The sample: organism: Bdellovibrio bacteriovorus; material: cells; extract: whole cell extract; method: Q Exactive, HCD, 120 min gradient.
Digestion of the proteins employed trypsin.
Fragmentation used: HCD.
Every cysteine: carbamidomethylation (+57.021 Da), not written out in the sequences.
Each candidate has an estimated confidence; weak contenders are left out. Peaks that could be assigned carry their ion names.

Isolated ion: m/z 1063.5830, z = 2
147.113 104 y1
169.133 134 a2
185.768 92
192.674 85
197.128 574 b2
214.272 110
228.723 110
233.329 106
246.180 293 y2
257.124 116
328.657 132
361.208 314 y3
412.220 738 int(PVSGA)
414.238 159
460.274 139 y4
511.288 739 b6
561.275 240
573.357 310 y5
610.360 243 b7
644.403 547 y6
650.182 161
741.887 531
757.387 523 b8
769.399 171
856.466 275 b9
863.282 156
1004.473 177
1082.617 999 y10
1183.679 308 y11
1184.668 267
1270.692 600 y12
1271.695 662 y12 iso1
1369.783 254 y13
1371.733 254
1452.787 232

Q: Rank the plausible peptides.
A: VPVSGAVM[+15.9949]VSTPQNVALVDVK
How sure: 0.99

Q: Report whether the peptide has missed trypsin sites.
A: No missed cleavages.

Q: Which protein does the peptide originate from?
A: Iron-sulfur cluster carrier protein (B9G79_13010, A0A1Z3NAG7, Bdellovibrio bacteriovorus), residues 149 to 169.

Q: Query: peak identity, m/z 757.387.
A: Ion b8 is the peak at m/z 757.387: the first 8 residues (VPVSGAVM), charge 1+.